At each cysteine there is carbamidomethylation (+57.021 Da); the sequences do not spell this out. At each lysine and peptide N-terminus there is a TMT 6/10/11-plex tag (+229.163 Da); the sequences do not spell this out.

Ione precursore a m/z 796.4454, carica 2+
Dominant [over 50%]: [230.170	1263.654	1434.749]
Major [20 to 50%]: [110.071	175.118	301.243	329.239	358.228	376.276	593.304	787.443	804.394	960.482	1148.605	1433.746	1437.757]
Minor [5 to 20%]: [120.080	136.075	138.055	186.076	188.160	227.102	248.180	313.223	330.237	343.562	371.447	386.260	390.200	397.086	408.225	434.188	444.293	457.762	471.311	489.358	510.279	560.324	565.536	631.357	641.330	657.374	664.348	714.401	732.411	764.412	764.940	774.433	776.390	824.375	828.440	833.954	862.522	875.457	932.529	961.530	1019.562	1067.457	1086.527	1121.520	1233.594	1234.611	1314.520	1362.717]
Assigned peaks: cleaved tag = 230.170 | y13 = 1263.654 | y1 = 175.118 | a1 = 301.243 | b1 = 329.239 | precursor-H2O 2+ = 787.443 | b10 = 1148.605 | b4 = 560.324 | b8 = 932.529 | b5 = 631.357 | b6 = 732.411 | y4 = 444.293 | b2 = 386.260 | b6-H2O = 714.401 | b9 = 1019.562 | y9 = 961.530
Match: VGSSATTVSEIVGR (99%)
Elemental formula: C64[13C]4H119N18[15N]O24; Mass error: -1.1 ppm; Intensity explained: 35%; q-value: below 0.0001; Taxon: Felis catus; Measured neutral mass: 1590.876 Da

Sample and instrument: The sample material stems from Felis catus. Sample details: material: kidney cortex. Digested with trypsin. The instrument used was Orbitrap Fusion Lumos.